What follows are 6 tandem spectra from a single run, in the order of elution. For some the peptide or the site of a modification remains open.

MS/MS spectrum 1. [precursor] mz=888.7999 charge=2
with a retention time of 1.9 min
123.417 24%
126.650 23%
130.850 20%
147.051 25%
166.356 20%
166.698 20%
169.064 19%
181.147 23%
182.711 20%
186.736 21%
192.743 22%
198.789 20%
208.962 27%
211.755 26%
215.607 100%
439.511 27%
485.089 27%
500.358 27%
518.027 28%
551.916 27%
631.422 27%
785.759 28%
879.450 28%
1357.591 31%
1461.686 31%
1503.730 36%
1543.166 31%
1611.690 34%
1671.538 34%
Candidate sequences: unidentified

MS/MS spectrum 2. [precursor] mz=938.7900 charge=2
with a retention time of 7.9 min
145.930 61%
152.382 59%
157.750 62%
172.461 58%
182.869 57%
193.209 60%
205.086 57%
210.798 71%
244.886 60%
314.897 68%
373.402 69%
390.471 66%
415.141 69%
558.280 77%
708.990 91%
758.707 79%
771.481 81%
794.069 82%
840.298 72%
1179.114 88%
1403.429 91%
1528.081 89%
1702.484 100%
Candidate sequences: no confident match

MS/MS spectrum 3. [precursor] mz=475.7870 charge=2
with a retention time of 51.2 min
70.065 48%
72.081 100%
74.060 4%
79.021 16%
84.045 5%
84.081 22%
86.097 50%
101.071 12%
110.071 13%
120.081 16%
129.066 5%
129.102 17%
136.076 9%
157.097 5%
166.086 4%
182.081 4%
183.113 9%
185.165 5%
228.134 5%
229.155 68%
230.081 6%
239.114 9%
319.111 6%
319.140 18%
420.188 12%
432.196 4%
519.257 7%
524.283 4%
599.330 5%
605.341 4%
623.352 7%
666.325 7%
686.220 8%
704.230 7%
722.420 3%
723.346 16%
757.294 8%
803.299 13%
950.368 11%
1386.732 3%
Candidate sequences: no peptide assigned

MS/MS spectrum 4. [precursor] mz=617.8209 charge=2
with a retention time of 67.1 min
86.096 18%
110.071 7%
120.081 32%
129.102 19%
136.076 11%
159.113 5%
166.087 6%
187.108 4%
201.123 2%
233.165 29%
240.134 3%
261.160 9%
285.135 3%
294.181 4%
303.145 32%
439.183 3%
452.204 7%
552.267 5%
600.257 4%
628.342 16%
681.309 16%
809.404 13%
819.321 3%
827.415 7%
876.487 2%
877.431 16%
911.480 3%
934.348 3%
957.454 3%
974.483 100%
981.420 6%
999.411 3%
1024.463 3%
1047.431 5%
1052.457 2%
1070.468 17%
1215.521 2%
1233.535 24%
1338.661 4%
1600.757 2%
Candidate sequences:
1. FLPPDELEKF (0.85)
Protein match: SURP and G-patch domain-containing protein 1 (SUGP1, Q8IWZ8)
Annotated peaks: imm. L/I 86.10, imm. F 120.08, y1 166.09, a2 233.17, b2 261.16, y2 294.18, PPDE internal 439.18, PPDEL internal 552.27, PPDELE internal 681.31, y7 877.43, y8-NH3 957.45, y8 974.48

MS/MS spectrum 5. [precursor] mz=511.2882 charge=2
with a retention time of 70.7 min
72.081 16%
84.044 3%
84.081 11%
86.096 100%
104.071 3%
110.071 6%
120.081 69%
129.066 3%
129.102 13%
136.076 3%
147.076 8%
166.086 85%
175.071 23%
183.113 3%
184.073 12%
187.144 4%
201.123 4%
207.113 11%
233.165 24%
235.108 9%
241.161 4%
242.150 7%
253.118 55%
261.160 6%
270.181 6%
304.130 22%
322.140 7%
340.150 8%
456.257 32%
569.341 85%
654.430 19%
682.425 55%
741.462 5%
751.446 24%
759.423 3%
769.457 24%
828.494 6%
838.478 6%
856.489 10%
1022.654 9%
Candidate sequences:
1. RIADLISSF (0.95)
Protein match: Lysosomal-associated transmembrane protein 5 (LAPTM5, Q13571)
Annotated peaks: imm. L/I 86.10, imm. F 120.08, SS-CO internal 147.08, y1 166.09, SS internal 175.07, IS-H2O internal 183.11, IS internal 201.12, y2-H2O 235.11, y2 253.12, y3-H2O 322.14, y3 340.15, b4 456.26, b5 569.34, a6 654.43, b6 682.43, a7 741.46, b7-H2O 751.45, b7 769.46, a8 828.49, b8-H2O 838.48, b8 856.49

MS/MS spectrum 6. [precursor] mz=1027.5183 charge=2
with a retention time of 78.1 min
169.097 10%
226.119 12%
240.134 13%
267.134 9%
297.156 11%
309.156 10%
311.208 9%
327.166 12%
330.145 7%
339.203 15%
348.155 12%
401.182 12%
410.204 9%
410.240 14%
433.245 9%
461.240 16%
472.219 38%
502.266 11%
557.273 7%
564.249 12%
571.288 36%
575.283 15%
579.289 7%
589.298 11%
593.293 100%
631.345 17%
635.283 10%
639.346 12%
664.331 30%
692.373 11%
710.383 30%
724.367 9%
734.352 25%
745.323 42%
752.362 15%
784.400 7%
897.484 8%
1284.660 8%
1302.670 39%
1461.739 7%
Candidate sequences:
1. YSYPAAVPQALSAAAPAGTTF (0.60)
Annotated peaks: PAG internal 226.12, PAA internal 240.13, y2 267.13, PQA internal 297.16, PAGT internal 327.17, SYP-H2O internal 330.15, PAAV internal 339.20, SYP internal 348.16, PQAL internal 410.24, b5-H2O 564.25, y6-H2O 575.28, y6 593.29, b6-H2O 635.28, y7 664.33, a7 724.37, b7-H2O 734.35, b7 752.36, y14-H2O 1284.66, y14 1302.67, b15 1461.74

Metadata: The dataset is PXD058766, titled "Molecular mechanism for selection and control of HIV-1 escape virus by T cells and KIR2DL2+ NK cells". Species in the dataset: Homo sapiens and Human immunodeficiency virus 1. The study examines how HLA-C*12:02-restricted CD8+ T cells select an HIV-1 Pol escape mutant (PolV472A) and how KIR2DL2+ NK cells recognise cells infected with it. HLA class I immunopeptidomes were profiled from CD4.221-C*12:02 cells infected with wild-type NL4-3 or the PolV472A mutant virus, each sample split into odd and even HPLC fraction pools. The peptides were measured without protease digestion. The instrument was Q Exactive HF.